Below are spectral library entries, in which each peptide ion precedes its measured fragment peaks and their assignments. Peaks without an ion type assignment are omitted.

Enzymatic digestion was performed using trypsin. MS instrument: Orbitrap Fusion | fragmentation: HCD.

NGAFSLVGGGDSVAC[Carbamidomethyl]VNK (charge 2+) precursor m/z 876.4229
147.113=0.29 y1+;172.072=0.27 b2+;173.129=0.20 SL-CO internal;201.123=0.23 SL internal;226.082=0.15 b3-NH3+;243.109=0.83 b3+;261.156=0.31 y2+;520.255=0.28 y4+
572.279=0.19 b6-H2O+;591.293=0.34 y5+;1006.464=0.19 y10+;1063.484=1.00 y11+;1162.558=0.54 y12+;1275.635=0.23 y13+;1362.666=0.20 y14+
Est. probability: 0.99

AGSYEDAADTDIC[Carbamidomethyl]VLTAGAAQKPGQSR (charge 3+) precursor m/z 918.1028
175.117=0.27 y1+;216.096=0.33 b3+;223.106=0.33 SY-CO internal;251.100=0.23 SY internal;293.111=0.29 YE internal;361.148=0.30 b4-H2O+;490.189=0.24 b5-H2O+;508.200=0.22 b5+
544.279=0.99 y5+;605.216=0.24 b6-H2O+;672.373=0.30 y6+;936.975=0.26 y18++;994.488=0.71 y19++;999.525=0.64 y10+;1030.007=1.00 y20++;1065.524=0.42 y21++
1070.562=0.37 y11+;1123.038=0.63 y22++;1171.606=0.48 y12+;1187.563=0.38 y23++;1284.690=0.35 y13+
Est. probability: 0.99

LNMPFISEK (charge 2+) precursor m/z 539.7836
120.081=1.00 imm(F);129.102=0.32 y1-H2O+;130.086=0.18 y1-NH3+;147.113=0.36 y1+;211.108=0.21 b2-NH3+;228.135=0.79 b2+;363.188=0.19 y3+;720.394=0.82 y6+
851.434=0.33 y7+;965.476=0.17 y8+
Est. probability: 0.99